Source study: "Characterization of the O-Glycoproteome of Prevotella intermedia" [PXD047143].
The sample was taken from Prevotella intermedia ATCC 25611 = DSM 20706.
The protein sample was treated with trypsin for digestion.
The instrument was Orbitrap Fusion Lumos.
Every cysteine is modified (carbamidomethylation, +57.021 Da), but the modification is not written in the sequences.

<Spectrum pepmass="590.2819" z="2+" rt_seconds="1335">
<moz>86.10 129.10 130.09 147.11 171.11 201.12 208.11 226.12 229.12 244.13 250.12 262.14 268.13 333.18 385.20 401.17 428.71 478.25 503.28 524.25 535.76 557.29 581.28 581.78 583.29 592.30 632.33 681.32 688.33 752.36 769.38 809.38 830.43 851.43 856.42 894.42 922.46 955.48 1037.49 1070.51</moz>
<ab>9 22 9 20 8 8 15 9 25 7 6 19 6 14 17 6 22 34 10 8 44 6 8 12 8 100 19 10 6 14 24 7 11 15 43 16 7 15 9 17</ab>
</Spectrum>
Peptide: [Acetyl]-DKDVM[Oxidation]LGTDK, probability 40%; else something else, probability 60%
Annotation: 86.10 is imm(L/I), 129.10 is y(1)-H2O+, 130.09 is y(1)-NH3+, 147.11 is y(1)+, 244.13 is y(2)-H2O+, 262.14 is y(2)+, 268.13 is b(2)-H2O+, 401.17 is b(3)+, 581.28 is p-H2O++, 581.78 is p-NH3++, 830.43 is y(8)-CH4SO+, 894.42 is y(8)+